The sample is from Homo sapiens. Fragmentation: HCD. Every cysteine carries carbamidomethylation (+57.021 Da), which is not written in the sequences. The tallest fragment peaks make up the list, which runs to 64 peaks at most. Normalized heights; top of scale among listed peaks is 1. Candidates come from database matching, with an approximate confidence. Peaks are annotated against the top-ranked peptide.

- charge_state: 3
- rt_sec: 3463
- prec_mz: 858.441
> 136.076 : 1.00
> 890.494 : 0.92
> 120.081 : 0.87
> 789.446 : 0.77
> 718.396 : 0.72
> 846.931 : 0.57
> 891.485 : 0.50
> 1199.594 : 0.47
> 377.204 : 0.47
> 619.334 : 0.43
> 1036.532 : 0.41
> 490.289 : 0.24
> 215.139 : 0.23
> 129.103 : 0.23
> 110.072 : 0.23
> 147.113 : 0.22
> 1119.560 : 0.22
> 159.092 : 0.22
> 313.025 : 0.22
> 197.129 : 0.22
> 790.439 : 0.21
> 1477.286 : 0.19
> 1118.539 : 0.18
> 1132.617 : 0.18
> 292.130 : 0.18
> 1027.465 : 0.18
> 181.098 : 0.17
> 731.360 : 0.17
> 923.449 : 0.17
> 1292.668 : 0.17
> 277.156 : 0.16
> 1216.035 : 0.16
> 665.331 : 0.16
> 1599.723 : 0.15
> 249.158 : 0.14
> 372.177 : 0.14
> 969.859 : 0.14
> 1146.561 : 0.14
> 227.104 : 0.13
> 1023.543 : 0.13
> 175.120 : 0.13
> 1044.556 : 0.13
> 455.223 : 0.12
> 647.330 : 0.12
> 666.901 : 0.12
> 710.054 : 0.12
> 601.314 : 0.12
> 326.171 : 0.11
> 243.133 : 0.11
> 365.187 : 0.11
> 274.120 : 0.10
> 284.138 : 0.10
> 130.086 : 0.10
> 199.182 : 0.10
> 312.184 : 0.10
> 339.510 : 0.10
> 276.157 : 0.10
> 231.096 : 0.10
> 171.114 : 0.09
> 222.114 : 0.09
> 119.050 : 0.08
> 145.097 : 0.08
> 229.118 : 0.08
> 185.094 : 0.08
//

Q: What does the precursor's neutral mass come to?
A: 2572.301 Da, from (m/z − 1.00728) × 3.

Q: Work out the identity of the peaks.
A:
147.113  y1 +K
276.157  y2 +E
377.204  y3 +T
490.289  y4 +L
619.334  y5 +E
718.396  y6 +V
789.446  y7 +A
890.494  y8 +T
1132.617  y10 +EL
923.449  b8
1036.532  b9 +I
1199.594  b10 +Y
129.103  y1-H2O
130.086  y1-NH3
601.314  y5-H2O
171.114  int. AV
197.129  int. LT-H2O
215.139  int. LT
229.118  int. VE
243.133  int. LE
277.156  int. IY
372.177  int. LEE
110.072  immonium H
120.081  immonium F
136.076  immonium Y

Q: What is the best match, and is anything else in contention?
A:
* GTFFVYHAIYLEELTAVELTEK (99%)

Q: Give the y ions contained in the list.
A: y1, y2, y3, y4, y5, y6, y7, y8 and y10.